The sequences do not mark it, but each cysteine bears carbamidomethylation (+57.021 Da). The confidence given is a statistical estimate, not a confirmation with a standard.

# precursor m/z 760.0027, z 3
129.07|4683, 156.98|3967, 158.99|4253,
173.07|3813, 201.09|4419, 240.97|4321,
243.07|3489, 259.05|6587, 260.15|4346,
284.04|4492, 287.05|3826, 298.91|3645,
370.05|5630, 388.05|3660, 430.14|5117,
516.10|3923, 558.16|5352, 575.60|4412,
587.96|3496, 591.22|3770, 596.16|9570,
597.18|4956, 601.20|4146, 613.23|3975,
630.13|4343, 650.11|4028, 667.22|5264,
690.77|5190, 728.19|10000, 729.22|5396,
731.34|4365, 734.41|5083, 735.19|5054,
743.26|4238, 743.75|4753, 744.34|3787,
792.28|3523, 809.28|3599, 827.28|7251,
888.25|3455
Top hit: QVDGNVDVEEEELEEEMAIT, 0.60; else anything else, 0.40
Labelled peaks:
613.23 b6
728.19 b7
729.22 b7 isotope
827.28 b8

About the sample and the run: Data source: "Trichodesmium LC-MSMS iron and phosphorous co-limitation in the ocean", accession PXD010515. Organism of origin: Trichodesmium erythraeum IMS101. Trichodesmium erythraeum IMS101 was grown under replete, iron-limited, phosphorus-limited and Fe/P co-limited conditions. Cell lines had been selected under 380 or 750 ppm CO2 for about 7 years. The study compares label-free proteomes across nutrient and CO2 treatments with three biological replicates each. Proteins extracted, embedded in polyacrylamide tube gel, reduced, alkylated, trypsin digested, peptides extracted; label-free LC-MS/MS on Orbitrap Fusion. Conditions of this sample: strain: IMS101. The enzyme used for digestion was trypsin. For these measurements the instrument was Orbitrap Fusion. Expect fragment mass errors of up to 0.5 m/z.